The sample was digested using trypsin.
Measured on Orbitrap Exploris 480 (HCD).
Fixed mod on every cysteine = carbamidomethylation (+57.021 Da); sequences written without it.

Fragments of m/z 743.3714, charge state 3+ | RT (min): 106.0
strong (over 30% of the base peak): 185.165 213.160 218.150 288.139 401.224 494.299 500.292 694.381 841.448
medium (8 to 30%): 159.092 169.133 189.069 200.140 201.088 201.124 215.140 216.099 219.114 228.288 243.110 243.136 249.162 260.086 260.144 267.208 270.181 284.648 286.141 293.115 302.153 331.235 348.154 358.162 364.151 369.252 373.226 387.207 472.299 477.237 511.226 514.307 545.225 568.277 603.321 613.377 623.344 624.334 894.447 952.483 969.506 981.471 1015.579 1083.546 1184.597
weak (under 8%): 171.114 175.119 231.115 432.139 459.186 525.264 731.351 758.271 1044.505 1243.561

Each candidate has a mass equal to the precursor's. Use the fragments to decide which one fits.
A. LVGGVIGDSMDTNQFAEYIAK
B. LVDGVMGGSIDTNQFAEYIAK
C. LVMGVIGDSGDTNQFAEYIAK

C, LVMGVIGDSGDTNQFAEYIAK. Matched b and y ions stand at 12 for A, 11 for B and 14 for C.

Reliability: 99%
Peaks accounted for: 185.165 -> a2 | 694.381 -> y6 | 213.160 -> b2 | 841.448 -> y7 | 218.150 -> y2 | 288.139 -> int VMG | 401.224 -> b4 | 494.299 -> y4 | 500.292 -> b5 | 623.344 -> y5 | 331.235 -> y3 | 189.069 -> int MG | 472.299 -> a5 | 364.151 -> int AEY | 969.506 -> y8 | 373.226 -> a4 | 952.483 -> y8-NH3 | 270.181 -> int GVI | 201.088 -> int AE | 387.207 -> int VMGV | 348.154 -> int FAE | 1083.546 -> y9 | 477.237 -> int AEYI | 613.377 -> b6 | 200.140 -> y2-H2O | 293.115 -> int EY | 219.114 -> int FA | 243.110 -> int NQ | 1184.597 -> y10 | 216.099 -> int TN | 286.141 -> int IGD | 201.124 -> y2-NH3 | 1044.505 -> b11 | 231.115 -> int VM | 459.186 -> int DTNQ | 171.114 -> int IG